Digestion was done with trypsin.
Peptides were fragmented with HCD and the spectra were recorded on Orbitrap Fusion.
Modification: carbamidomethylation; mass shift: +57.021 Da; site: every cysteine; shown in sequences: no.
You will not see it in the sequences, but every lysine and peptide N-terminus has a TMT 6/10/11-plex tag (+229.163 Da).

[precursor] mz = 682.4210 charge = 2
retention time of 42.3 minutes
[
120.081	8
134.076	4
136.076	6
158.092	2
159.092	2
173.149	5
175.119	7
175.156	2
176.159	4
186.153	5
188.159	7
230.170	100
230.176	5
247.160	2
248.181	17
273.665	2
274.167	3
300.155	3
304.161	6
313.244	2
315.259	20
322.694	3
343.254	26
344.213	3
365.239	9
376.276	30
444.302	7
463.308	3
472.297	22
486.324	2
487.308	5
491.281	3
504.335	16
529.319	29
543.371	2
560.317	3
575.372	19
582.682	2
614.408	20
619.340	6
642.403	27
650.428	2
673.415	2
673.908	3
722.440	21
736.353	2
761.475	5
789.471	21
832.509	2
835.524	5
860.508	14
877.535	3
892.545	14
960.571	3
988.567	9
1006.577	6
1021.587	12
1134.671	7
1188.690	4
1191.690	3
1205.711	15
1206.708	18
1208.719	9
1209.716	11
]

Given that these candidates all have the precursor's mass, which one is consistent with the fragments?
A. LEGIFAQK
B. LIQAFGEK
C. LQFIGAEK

Final answer: A, LEGIFAQK. b and y ions matched to peaks: 14 for A, 4 for B and 4 for C.

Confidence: near certain, 99%
Assigned peaks: cleaved tag 230.170; y1 376.276; b3 529.319; b4 642.403; b1 343.254; b2 472.297; y4 722.440; b5 789.471; a4 614.408; a1 315.259; y3 575.372; y2 504.335; y6 892.545; b6 860.508; y7 1021.587; b7 988.567; imm F 120.081; a2 444.302; a5 761.475; y5 835.524; y2-NH3 487.308; int(EGI) 300.155; parent-NH3(2+) 673.908; a7 960.571; a6 832.509; parent-H2O(2+) 673.415; y2-H2O 486.324